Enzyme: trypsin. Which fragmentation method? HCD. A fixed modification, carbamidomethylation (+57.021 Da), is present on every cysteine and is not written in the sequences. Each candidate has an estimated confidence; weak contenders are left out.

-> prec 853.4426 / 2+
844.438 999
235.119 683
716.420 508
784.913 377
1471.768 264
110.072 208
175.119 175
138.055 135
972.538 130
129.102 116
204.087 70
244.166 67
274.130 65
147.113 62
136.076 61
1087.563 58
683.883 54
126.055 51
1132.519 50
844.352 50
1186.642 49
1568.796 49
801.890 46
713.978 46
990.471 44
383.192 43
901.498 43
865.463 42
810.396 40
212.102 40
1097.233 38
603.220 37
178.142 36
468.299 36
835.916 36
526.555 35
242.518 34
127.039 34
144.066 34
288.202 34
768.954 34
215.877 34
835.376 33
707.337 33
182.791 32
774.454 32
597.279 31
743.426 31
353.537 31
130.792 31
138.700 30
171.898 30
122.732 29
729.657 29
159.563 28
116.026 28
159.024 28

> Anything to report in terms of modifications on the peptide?
No reportable modification.

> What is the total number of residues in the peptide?
16 amino acid residues.

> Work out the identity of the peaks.
Imm-H	110.07
y_1	175.12
b_2	235.12
b_3-H2O	274.13
internal PGLD	383.19
y_6	716.42
y_15(2+)	784.91
parent-H2O(2+)	844.44
y_8	901.50
y_9	972.54
b_10	990.47
y_10	1087.56
y_11	1186.64
y_14	1471.77

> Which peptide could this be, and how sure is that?
1) HPGLDVDAGQPPPLHR [very strong]

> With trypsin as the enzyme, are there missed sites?
Missed cleavages: none.

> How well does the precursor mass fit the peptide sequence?
Against the calculated m/z of 853.4421, the error is +0.6 ppm.